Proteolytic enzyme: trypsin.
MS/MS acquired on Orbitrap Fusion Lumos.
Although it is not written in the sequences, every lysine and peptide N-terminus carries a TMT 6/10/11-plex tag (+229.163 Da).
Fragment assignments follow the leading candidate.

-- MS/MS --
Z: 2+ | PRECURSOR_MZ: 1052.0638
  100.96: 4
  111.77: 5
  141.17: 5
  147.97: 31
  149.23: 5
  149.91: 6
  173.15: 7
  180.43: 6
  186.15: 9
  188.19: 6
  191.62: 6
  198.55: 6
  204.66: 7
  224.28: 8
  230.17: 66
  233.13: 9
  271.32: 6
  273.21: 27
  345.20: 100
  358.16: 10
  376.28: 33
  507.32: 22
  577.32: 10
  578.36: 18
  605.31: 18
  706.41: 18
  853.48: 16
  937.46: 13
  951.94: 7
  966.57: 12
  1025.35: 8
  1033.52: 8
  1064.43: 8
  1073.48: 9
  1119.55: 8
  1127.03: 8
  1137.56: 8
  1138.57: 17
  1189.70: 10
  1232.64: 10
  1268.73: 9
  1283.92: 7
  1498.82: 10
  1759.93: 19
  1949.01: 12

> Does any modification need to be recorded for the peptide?
None.

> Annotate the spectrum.
230.17: cleaved tag
345.20: b1
376.28: y1
507.32: y2
577.32: a3
578.36: y3
605.31: b3
706.41: y4
853.48: y5
937.46: b7
966.57: y6
1119.55: b9-18
1137.56: b9
1232.64: b10-18
1498.82: y12

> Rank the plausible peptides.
{"DPYSGSTISLFQAMK": "confident, 99%"}